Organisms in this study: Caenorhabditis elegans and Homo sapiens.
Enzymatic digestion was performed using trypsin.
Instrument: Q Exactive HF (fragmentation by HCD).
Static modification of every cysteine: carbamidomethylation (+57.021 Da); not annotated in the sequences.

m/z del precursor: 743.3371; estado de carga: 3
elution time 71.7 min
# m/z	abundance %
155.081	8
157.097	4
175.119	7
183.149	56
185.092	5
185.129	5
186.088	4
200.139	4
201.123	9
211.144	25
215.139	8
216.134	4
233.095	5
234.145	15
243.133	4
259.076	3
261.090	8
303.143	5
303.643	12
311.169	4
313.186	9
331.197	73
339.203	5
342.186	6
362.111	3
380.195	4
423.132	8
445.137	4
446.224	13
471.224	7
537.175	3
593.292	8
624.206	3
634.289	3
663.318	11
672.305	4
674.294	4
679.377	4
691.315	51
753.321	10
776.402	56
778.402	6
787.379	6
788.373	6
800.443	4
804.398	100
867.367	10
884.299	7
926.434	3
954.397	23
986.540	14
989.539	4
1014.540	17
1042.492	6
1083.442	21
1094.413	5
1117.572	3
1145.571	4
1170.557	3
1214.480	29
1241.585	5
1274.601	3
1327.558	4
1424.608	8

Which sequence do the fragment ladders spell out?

For precursor m/z 743.3371 and charge 3+: neutral mass 2226.989 Da.

y series from the C-terminal end, starting value H2O + H+ (19.018):
y2 234.145: +215.127 = a mass that would fit K + S
y3 331.197: +97.052 = P
y4 446.224: +115.027 = D
y5 593.292: +147.068 = F
y6 753.321: +160.029 = C(+57.02)
y7 867.367: +114.046 = N
y8 954.397: +87.030 = S
y9 1083.442: +129.045 = E
y10 1214.480: +131.038 = M
y11 1327.558: +113.078 = L/I
y12 1424.608: +97.050 = P
MH+ - last y ion: 803.39 = a gap of unknown composition

From the N-terminus, the b series, with one proton (1.007) as its origin:
b 634.289: +633.282 = a gap of unknown composition
b 691.315: +57.026 = G
b 804.398: +113.083 = L/I
b 1014.540: +210.142 = a mass that would fit L/I + P
b 1145.571: +131.031 = M
b 1274.601: +129.030 = E

Sequence with mass gaps: <633.282>GLPLMESNCFDP<215.127>. Read L as L or I.

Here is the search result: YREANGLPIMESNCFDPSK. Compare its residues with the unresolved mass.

Gap 633.282 -> YREAN (633.287)
Gap 215.127 -> SK (215.127)
Total: 2227.004 Da calculated, 2226.989 Da from the precursor.

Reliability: secure
Ion assignments: 804.40 is b7, 331.20 is y3, 776.40 is a7, 183.15 is int(LP-28), 691.32 is b6, 1214.48 is y10, 211.14 is int(LP), 954.40 is y8, 1083.44 is y9, 1014.54 is b9, 234.15 is y2, 986.54 is a9, 446.22 is y4, 663.32 is a6, 753.32 is y6, 867.37 is y7, 313.19 is y3-18, 261.09 is int(ME), 423.13 is int(CFD), 593.29 is y5, 1424.61 is y12, 471.22 is int(PIME), 342.19 is int(PIM), 787.38 is b7-17, 303.14 is b2-17, 185.09 is int(PS), 233.10 is int(ME-28), 1145.57 is b10, 672.31 is int(PIMESN), 674.29 is b6-17, 216.13 is y2-18, 186.09 is int(AN), 1327.56 is y11, 157.10 is y3-18^2, 537.18 is int(NCFD), 634.29 is b5, 362.11 is int(SNC), 1274.60 is b11